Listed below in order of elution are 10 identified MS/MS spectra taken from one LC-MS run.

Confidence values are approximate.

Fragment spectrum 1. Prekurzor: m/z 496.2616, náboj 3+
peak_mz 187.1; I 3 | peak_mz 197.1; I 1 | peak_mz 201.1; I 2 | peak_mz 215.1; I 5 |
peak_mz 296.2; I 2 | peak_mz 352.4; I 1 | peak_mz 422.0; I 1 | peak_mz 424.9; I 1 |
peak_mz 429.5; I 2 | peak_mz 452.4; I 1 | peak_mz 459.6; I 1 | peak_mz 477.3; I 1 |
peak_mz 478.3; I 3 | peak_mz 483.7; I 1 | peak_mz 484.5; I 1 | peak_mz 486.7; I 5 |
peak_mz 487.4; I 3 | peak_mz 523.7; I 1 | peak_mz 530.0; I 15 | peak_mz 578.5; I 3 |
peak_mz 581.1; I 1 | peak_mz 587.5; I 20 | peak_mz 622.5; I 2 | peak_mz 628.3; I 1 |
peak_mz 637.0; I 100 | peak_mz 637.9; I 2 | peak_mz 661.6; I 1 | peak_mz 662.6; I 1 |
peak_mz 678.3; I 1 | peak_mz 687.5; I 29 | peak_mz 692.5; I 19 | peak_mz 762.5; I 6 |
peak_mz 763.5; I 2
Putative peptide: ITVDPEEVAEKTR
Probability: 90%
Alternative assignments: none found
Modifications: none; Molecular formula: C63H107N17O24; Precursor error: -3.0 ppm; Share of listed intensity explained: 74%; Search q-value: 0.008; Source protein: Bifunctional malic/malolactic enzyme (ytsJ, O34962); Order taken from the database: P5-R13
Assignments:
m/z 637.0: y(11)^2
m/z 687.5: y(12)^2
m/z 587.5: y(10)^2
m/z 530.0: y(9)^2
m/z 215.1: b(2)
m/z 187.1: a(2)
m/z 578.5: y(10)-H2O^2
m/z 296.2: b(3)-H2O

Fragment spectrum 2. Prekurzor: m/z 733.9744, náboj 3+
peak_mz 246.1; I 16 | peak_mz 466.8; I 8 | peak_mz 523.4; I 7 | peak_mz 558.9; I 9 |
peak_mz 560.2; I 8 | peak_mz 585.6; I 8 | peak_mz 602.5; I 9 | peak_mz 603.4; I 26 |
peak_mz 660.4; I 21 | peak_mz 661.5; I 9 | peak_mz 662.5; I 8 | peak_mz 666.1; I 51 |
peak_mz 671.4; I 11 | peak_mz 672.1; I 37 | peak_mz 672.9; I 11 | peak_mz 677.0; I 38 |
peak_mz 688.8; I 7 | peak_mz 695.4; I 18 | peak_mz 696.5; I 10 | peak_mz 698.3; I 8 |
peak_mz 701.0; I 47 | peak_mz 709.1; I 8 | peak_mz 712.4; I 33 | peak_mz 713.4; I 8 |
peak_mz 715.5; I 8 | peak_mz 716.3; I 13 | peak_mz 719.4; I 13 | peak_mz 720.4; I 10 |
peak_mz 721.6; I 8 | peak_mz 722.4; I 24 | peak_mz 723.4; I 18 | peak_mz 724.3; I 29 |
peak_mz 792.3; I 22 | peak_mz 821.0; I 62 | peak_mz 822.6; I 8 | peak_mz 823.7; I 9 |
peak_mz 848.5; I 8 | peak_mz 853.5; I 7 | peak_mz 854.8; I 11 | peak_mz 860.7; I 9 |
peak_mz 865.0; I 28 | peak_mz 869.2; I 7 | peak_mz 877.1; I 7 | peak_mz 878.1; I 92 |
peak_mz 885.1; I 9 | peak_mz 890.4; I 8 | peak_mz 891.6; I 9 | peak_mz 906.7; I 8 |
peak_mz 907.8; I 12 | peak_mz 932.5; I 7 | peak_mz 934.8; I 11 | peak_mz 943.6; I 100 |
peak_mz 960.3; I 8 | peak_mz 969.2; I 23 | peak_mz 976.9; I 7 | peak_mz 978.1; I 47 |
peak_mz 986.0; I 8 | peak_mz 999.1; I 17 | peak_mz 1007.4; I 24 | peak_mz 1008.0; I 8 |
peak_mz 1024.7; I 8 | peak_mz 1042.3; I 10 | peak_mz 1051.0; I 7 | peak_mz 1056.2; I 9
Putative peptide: VSQMNGC[Carbamidomethyl]AFC[Carbamidomethyl]IDMHTSDAR
Probability: 99%
Alternative assignments: none found
Modifications: carbamidomethylation on C7 and carbamidomethylation on C10; Molecular formula: C87H138N28O31S4; Precursor error: +2.2 ppm; Share of listed intensity explained: 51%; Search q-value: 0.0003; Source protein: Uncharacterized protein YdfG (ydfG, P96684); Order taken from the database: D12-T15, S16-D17, A18-R19
Assignments:
m/z 943.6: y(16)^2
m/z 878.1: y(15)^2
m/z 821.0: y(14)^2
m/z 978.1: b(17)^2
m/z 701.0: y(18)^3
m/z 677.0: y(11)^2
m/z 672.1: y(17)^3
m/z 712.4: y(12)^2
m/z 603.4: y(10)^2
m/z 1007.4: y(17)^2
m/z 792.3: y(13)^2
m/z 246.1: y(2)
m/z 466.8: y(8)^2
m/z 848.5: b(8)
m/z 1051.0: y(18)^2
m/z 523.4: y(9)^2
m/z 877.1: b(15)^2
m/z 932.5: y(8)

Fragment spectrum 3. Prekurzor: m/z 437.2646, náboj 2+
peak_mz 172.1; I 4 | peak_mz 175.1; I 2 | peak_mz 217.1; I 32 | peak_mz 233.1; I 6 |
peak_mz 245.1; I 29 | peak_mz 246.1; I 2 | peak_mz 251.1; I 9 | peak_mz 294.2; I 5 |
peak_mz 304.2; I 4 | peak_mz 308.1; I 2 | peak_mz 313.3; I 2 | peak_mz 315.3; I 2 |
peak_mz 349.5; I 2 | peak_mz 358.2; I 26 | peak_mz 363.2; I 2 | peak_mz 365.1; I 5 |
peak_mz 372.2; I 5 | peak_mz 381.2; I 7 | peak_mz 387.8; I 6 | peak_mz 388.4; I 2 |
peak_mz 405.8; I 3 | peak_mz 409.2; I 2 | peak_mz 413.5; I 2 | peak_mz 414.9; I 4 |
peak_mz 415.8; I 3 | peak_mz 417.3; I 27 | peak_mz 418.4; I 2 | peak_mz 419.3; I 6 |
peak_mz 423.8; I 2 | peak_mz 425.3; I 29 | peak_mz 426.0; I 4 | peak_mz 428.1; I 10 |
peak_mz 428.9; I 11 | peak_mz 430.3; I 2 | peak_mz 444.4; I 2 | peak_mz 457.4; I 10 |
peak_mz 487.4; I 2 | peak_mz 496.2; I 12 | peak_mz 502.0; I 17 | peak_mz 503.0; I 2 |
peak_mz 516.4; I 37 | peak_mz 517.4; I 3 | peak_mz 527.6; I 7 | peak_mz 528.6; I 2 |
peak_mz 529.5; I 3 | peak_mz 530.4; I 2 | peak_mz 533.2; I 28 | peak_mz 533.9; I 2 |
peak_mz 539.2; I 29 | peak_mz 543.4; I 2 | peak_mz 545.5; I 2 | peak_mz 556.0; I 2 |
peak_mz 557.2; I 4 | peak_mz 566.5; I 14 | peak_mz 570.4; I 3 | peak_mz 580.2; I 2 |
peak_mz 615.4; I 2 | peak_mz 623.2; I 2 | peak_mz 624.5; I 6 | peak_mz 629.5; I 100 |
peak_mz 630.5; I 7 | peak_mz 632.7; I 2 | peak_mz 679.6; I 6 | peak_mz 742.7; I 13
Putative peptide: MLLVIER
Probability: 99%
Alternative assignments: none found
Modifications: none; Molecular formula: C39H72N10O10S; Precursor error: -0.8 ppm; Share of listed intensity explained: 52%; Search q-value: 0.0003; Source protein: Phosphoribosylformylglycinamidine synthase subunit PurL (purL, P12042); Order taken from the database: none
Assignments:
m/z 629.5: y(5)
m/z 516.4: y(4)
m/z 217.1: a(2)
m/z 245.1: b(2)
m/z 417.3: y(3)
m/z 358.2: b(3)
m/z 742.7: y(6)
m/z 428.1: prec-H2O^2
m/z 457.4: b(4)
m/z 630.5: y(5) M+1
m/z 304.2: y(2)
m/z 570.4: b(5)
m/z 517.4: y(4) M+1
m/z 418.4: y(3) M+1
m/z 175.1: y(1)

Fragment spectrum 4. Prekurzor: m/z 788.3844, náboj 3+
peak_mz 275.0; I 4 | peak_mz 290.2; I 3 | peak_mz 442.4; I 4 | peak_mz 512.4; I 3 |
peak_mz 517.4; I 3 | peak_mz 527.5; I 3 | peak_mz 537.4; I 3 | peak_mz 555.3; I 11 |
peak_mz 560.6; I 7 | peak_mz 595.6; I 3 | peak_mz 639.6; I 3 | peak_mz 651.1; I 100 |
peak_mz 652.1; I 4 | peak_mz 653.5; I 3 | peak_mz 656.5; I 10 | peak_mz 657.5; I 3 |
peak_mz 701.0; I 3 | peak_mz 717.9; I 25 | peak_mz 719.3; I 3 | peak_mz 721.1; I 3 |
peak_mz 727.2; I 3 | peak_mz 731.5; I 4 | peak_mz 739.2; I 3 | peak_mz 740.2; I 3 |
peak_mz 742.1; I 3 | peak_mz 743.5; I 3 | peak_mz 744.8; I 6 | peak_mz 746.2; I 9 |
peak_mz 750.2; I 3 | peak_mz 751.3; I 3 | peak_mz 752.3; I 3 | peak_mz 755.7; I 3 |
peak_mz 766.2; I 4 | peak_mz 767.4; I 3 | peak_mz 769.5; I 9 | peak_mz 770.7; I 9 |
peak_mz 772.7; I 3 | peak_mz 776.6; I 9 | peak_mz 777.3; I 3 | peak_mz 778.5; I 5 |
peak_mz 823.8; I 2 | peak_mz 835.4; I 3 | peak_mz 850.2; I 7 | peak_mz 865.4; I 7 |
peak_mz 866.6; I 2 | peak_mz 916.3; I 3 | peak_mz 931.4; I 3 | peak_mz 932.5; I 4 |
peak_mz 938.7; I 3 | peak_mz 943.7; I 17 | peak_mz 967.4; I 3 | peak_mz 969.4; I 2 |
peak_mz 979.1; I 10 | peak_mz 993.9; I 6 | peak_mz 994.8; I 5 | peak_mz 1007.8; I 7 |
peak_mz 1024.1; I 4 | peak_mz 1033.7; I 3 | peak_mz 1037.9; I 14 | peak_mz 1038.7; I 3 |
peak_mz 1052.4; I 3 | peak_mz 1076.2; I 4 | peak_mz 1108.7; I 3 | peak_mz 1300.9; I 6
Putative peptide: LVHKGEDLTDFDKFEALDDR
Probability: 90%
Alternative assignments: none found
Modifications: none; Molecular formula: C104H159N27O36; Precursor error: -5.4 ppm; Share of listed intensity explained: 19%; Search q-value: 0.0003; Source protein: Serine--tRNA ligase (serS, P37464); Order taken from the database: L1-V2, G5-K13, E15-D18, D19-R20
Assignments:
m/z 717.9: y(18)^3
m/z 943.7: y(16)^2
m/z 1037.9: b(18)^2
m/z 1007.8: y(17)^2
m/z 1076.2: y(18)^2
m/z 290.2: y(2)
m/z 517.4: b(5)-H2O
m/z 750.2: b(13)^2
m/z 823.8: b(14)^2

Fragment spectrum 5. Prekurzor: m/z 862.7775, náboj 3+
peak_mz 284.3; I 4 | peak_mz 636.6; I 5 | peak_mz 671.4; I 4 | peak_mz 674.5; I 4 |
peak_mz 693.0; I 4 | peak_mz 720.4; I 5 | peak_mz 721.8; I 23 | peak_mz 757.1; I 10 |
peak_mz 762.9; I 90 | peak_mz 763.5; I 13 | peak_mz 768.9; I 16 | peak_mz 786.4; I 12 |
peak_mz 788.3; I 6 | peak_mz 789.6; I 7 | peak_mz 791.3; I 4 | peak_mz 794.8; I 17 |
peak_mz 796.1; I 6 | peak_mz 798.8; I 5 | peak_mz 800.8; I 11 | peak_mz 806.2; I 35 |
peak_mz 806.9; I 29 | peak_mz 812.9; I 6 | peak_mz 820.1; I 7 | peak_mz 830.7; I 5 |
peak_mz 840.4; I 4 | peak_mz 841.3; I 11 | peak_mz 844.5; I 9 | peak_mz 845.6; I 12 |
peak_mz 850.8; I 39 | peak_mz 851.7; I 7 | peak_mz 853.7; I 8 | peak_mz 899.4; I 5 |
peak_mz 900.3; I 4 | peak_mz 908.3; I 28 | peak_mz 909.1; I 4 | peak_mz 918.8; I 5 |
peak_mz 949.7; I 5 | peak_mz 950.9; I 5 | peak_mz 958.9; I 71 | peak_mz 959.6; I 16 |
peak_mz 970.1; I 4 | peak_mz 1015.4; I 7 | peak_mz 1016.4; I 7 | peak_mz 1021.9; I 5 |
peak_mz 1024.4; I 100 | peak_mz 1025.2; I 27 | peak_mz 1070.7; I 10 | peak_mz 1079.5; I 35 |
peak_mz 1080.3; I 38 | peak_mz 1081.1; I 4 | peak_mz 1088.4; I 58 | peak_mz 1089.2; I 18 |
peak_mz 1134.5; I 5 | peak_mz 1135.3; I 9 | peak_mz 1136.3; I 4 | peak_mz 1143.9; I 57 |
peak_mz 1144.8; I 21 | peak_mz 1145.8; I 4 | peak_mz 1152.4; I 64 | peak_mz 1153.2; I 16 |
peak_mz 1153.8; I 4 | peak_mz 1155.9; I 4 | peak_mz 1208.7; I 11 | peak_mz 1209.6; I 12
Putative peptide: GLIQQMTDEEGLNKQLNEEKIR
Probability: 99%
Alternative assignments: none found
Modifications: none; Molecular formula: C108H184N32O39S; Precursor error: -0.5 ppm; Share of listed intensity explained: 43%; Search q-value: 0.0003; Source protein: Tyrosine--tRNA ligase 1 (tyrS1, P22326); Order taken from the database: G1-L2, N13-L16, E18-R22
Assignments:
m/z 1024.4: y(17)^2
m/z 958.9: y(16)^2
m/z 1152.4: y(19)^2
m/z 1088.4: y(18)^2
m/z 850.8: y(14)^2
m/z 806.2: y(20)^3
m/z 908.3: y(15)^2
m/z 721.8: y(12)^2
m/z 786.4: y(13)^2
m/z 1208.7: y(20)^2
m/z 788.3: y(6)
m/z 636.6: y(10)^2
m/z 693.0: y(11)^2
m/z 671.4: b(6)
m/z 284.3: b(3)
m/z 674.5: y(5)

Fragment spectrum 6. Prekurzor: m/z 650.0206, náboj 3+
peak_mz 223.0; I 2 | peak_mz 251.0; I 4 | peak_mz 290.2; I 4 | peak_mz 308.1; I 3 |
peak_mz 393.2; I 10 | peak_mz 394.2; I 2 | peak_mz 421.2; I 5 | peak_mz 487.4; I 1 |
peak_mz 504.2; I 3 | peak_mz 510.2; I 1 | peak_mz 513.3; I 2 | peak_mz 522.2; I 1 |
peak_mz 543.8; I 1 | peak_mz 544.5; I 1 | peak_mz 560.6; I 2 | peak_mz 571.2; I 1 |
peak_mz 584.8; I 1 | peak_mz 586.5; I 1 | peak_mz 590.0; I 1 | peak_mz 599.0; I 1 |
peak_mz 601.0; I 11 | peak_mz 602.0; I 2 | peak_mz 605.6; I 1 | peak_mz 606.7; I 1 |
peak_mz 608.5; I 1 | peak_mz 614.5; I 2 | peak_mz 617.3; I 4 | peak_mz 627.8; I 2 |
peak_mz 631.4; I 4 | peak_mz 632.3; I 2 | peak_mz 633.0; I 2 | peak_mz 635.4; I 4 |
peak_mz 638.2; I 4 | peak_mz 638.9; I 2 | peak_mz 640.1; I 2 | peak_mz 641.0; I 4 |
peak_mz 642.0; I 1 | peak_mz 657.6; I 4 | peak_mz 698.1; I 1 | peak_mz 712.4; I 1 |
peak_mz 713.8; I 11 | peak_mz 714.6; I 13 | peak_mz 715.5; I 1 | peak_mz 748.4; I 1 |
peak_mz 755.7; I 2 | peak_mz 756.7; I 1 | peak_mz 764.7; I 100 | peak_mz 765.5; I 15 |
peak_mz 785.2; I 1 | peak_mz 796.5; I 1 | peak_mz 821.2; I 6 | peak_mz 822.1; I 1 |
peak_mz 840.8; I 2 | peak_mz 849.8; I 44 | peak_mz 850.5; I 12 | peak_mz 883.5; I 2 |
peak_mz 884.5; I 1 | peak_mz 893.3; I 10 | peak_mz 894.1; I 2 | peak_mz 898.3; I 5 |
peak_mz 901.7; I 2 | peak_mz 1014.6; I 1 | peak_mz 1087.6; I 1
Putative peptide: YSGITLINNAGMVTPIKR
Probability: 99%
Alternative assignments: none found
Modifications: none; Molecular formula: C86H146N24O25S; Precursor error: -10.9 ppm; Share of listed intensity explained: 67%; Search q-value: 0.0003; Source protein: Benzil reductase ((S)-benzoin forming) (yueD, O32099); Order taken from the database: N8-V13, P15-R18
Assignments:
m/z 764.7: y(14)^2
m/z 849.8: y(16)^2
m/z 713.8: y(13)^2
m/z 601.0: y(11)^2
m/z 393.2: a(4)
m/z 893.3: y(17)^2
m/z 821.2: y(15)^2
m/z 421.2: b(4)
m/z 657.6: y(12)^2
m/z 635.4: b(6)
m/z 290.2: b(3)-H2O
m/z 251.0: b(2)
m/z 617.3: b(6)-H2O
m/z 308.1: b(3)
m/z 614.5: y(5)
m/z 883.5: y(8)-H2O
m/z 223.0: a(2)
m/z 513.3: y(4)
m/z 884.5: y(8)-H2O M+1

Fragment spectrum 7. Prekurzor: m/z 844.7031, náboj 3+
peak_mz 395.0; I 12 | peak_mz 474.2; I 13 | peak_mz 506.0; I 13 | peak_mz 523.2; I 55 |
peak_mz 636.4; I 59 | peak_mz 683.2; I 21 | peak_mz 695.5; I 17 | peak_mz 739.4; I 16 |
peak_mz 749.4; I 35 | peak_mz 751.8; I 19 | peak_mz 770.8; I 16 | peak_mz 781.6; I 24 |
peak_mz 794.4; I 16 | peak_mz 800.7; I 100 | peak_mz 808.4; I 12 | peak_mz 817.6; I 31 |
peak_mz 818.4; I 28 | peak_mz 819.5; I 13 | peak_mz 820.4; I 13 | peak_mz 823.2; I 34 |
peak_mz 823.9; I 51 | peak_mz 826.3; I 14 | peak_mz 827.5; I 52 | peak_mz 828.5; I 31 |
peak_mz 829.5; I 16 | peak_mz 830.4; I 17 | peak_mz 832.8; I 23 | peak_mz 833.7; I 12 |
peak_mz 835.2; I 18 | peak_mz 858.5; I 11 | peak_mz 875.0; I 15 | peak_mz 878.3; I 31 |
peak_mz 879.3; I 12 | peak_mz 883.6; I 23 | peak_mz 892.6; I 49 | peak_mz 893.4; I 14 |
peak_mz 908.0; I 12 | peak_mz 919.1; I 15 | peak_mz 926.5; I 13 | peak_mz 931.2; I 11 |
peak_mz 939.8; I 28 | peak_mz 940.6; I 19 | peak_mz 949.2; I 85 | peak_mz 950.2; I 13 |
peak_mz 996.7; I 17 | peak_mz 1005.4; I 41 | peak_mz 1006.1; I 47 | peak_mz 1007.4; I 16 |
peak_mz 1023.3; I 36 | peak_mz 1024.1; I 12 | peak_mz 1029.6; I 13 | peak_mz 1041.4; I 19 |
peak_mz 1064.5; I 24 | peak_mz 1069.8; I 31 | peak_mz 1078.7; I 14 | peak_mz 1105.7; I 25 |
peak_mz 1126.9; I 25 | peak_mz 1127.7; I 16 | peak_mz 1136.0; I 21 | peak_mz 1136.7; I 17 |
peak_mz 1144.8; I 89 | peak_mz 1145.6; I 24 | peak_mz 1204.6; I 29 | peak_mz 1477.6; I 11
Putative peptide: LMDGATEVKC[Carbamidomethyl]SEFGEELIKNM[Oxidation]D
Probability: 99%
Alternative assignments: none found
Modifications: carbamidomethylation on C10 and oxidation on M21; Molecular formula: C105H170N26O40S3; Precursor error: -14.0 ppm; Share of listed intensity explained: 50%; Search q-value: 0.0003; Source protein: Isocitrate dehydrogenase [NADP] (icd, P39126); Order taken from the database: L1-M2, D3-A5, T6-E7, S11-F13
Assignments:
m/z 800.7: b(21)^3
m/z 1144.8: y(20)^2
m/z 949.2: b(17)^2
m/z 636.4: y(5)
m/z 523.2: y(4)
m/z 892.6: b(16)^2
m/z 1005.4: b(18)^2
m/z 1023.3: y(17)^2
m/z 749.4: y(6)
m/z 878.3: y(7)
m/z 1069.8: b(19)^2
m/z 817.6: b(8)
m/z 1126.9: b(20)^2
m/z 1105.7: b(10)
m/z 1064.5: y(9)
m/z 883.6: b(16)-H2O^2
m/z 996.7: b(18)-H2O^2
m/z 794.4: y(13)^2
m/z 1007.4: y(8)
m/z 879.3: y(7) M+1
m/z 395.0: y(3)
m/z 908.0: y(15)^2
m/z 858.5: y(14)^2

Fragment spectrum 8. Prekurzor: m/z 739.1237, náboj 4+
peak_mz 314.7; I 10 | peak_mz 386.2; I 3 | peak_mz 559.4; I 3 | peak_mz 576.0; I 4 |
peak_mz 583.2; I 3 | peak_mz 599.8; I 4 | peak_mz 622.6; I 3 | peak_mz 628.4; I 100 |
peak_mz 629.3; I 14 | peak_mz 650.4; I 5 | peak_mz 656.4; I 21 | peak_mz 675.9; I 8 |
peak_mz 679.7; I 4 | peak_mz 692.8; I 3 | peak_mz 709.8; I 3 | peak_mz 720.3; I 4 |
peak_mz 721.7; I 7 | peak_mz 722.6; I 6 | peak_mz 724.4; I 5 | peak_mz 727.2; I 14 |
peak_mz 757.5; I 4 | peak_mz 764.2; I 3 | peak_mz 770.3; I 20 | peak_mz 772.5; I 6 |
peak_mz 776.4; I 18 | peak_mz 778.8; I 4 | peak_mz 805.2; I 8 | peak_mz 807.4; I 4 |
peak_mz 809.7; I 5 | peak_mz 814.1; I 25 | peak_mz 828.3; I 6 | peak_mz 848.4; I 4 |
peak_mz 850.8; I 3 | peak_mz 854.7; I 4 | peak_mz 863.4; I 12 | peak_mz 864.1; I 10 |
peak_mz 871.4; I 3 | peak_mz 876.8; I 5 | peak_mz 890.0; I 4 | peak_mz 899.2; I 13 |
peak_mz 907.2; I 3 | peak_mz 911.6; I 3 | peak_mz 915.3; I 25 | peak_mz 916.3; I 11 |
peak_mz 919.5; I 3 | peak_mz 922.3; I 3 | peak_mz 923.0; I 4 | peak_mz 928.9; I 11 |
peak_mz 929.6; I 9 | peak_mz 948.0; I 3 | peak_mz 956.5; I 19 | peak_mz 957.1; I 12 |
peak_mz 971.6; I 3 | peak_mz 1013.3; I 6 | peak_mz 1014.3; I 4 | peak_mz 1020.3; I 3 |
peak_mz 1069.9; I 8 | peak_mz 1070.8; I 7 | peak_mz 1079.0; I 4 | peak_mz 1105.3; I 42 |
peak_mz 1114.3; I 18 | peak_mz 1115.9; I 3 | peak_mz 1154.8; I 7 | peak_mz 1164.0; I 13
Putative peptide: AVEGNTALANKSVEELVADLDSVPENIR
Probability: 90%
Alternative assignments: none found
Modifications: none; Molecular formula: C125H209N35O47; Precursor error: -13.0 ppm; Share of listed intensity explained: 56%; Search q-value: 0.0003; Source protein: Superoxide dismutase [Mn] (sodA, P54375); Order taken from the database: A1-V2, E3-E15, D21-S22, P24-R28
Assignments:
m/z 628.4: y(5)
m/z 1105.3: b(22)-H2O^2
m/z 814.1: b(16)^2
m/z 956.5: b(19)^2
m/z 776.4: y(14)-H2O^2
m/z 1114.3: b(22)^2
m/z 629.3: y(5) M+1
m/z 727.2: y(6)
m/z 899.2: b(18)^2
m/z 1164.0: b(23)^2
m/z 863.4: b(17)^2
m/z 928.9: y(26)^3
m/z 314.7: y(5)^2
m/z 929.6: y(8)
m/z 805.2: b(16)-H2O^2
m/z 1013.3: b(20)^2
m/z 757.5: b(15)^2
m/z 911.6: y(8)-H2O

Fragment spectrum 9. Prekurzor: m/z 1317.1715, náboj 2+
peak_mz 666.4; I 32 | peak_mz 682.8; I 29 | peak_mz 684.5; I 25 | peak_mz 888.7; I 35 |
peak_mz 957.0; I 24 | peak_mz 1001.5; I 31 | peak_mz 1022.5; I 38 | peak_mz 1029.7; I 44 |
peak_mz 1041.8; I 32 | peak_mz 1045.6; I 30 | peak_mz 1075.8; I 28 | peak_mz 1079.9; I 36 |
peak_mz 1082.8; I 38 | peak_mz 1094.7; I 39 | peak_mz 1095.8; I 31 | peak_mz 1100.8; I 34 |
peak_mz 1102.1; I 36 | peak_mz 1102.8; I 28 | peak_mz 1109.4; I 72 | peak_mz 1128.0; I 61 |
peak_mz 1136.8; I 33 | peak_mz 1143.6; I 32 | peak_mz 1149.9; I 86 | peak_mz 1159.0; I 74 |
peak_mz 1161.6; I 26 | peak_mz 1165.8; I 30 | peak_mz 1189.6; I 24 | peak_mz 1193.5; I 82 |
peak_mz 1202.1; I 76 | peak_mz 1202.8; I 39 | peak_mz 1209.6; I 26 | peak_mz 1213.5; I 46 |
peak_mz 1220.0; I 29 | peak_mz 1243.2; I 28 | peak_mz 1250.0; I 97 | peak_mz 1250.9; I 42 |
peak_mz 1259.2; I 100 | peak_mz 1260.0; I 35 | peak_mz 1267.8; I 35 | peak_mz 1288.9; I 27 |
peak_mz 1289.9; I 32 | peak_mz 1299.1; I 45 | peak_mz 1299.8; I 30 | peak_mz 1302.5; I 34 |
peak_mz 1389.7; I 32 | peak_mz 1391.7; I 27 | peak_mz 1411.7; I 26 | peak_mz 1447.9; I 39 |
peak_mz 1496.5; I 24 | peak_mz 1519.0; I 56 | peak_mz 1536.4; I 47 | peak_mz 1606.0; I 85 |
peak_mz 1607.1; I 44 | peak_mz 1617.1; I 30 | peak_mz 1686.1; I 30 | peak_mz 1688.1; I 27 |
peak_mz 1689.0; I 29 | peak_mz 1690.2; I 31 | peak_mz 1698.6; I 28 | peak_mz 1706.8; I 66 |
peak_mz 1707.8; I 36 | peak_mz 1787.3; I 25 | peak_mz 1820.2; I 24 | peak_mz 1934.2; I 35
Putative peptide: ILSESGLNITSAESMADGAQKIVSLV
Probability: 90%
Alternative assignments: none found
Modifications: none; Molecular formula: C112H193N29O41S; Precursor error: -13.1 ppm; Share of listed intensity explained: 21%; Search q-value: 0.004; Source protein: Succinate--CoA ligase [ADP-forming] subunit beta (sucC, P80886); Order taken from the database: I1-L7, E13-M15, D17-I22, V23-V26
Assignments:
m/z 1606.0: y(16)
m/z 1109.4: b(22)^2
m/z 1706.8: y(17)
m/z 1519.0: y(15)
m/z 1029.7: y(10)
m/z 1607.1: y(16) M+1
m/z 1447.9: y(14)
m/z 1707.8: y(17) M+1
m/z 1934.2: y(19)
m/z 1100.8: y(11)
m/z 1820.2: y(18)

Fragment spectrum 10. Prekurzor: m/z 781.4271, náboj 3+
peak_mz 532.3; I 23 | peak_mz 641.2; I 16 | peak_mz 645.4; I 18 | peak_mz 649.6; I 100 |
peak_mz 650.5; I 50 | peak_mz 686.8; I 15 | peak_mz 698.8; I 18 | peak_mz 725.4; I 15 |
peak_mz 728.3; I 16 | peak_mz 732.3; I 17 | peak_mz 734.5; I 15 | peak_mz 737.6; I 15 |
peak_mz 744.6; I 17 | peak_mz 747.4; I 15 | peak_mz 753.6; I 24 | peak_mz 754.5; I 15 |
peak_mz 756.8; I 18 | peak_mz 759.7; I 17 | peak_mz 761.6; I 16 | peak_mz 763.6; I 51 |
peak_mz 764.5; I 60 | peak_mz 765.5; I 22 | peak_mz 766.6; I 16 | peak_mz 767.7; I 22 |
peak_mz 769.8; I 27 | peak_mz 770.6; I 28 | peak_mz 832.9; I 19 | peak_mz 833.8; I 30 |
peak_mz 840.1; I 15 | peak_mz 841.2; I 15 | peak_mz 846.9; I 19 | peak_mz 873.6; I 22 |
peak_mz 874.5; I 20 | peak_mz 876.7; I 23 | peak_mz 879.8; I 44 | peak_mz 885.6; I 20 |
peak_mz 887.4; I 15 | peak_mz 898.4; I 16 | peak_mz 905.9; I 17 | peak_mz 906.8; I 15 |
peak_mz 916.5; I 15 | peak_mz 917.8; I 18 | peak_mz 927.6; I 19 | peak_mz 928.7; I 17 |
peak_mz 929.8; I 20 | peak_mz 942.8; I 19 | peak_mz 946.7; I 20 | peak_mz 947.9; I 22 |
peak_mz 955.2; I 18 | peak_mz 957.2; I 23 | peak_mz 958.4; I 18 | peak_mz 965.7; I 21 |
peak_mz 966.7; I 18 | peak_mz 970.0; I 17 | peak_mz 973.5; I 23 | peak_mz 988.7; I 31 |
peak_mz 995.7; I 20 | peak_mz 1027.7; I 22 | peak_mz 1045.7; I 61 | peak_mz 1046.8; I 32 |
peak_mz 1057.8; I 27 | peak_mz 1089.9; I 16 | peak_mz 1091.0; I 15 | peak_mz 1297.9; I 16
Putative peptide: FSIEGLDALVPVLDDIIAQSVK
Probability: 90%
Alternative assignments: none found
Modifications: none; Molecular formula: C107H176N24O34; Precursor error: -7.9 ppm; Share of listed intensity explained: 23%; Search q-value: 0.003; Source protein: 2-oxoglutarate dehydrogenase E1 component (odhA, P23129); Order taken from the database: F1-L9, P11-L13, D15-I16, I17-K22
Assignments:
m/z 649.6: y(12)^2
m/z 1045.7: b(10)
m/z 1046.8: b(10) M+1
m/z 988.7: y(9)
m/z 873.6: y(8)
m/z 1027.7: b(10)-H2O
m/z 946.7: b(9)
m/z 645.4: y(6)
m/z 1297.9: y(12)
m/z 734.5: a(7)

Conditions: The specimen is from Bacillus subtilis subsp. subtilis str. 168. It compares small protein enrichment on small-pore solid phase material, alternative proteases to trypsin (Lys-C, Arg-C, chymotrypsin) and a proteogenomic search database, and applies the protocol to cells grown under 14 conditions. Cells sonicated; optional small-protein enrichment on 8.5 nm pore styrene-divinylbenzene resin; TCEP/iodoacetamide; digestion with trypsin, Lys-C or Arg-C (RapiGest in main experiment); C18 tips; nanoLC C18 20 cm; top20 CID on Orbitrap Elite or top10 HCD on Q Exactive. Experimental condition: strain: 168 trp+; material: cells (intracellular proteins); extract: Arg-C digest; method: LTQ Orbitrap Elite, CID. Protease for the digest: trypsin. Spectra were acquired by CID fragmentation. Fragment masses are of low resolution, good to about 0.5 m/z.